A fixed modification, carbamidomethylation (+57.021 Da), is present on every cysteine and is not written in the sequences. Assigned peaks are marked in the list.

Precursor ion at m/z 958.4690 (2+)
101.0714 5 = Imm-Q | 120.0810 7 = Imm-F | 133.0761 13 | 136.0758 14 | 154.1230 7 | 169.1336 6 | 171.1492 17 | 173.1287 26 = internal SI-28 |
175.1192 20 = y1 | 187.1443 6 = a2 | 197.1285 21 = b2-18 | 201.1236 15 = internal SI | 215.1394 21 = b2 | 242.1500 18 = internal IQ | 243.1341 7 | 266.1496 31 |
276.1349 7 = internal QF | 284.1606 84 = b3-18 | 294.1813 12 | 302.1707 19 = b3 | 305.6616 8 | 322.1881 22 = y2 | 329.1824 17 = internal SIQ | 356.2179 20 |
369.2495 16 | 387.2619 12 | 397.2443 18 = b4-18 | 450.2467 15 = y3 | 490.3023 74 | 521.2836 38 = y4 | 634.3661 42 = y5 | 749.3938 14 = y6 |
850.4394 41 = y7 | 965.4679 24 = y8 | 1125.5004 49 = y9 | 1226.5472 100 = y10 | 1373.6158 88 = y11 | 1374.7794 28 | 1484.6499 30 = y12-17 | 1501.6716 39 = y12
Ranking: {"LTSIQFTCDTDIAQFR": "almost certain"}
Calculated mass: 1914.9146 Da | Share of listed intensity explained: 75% | Cleavages seen: 14 of 15 | Precursor neutral mass: 1914.923 Da

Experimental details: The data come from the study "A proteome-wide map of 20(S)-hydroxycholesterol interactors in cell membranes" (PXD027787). Origin (species): Mus musculus. Sample details: strain: NIH3T3; material: cell lysate; extract: biotinylated 20(S)-hydroxycholesterol probe pulldown. Enzyme used for proteolysis: trypsin. Peptides were fragmented with HCD.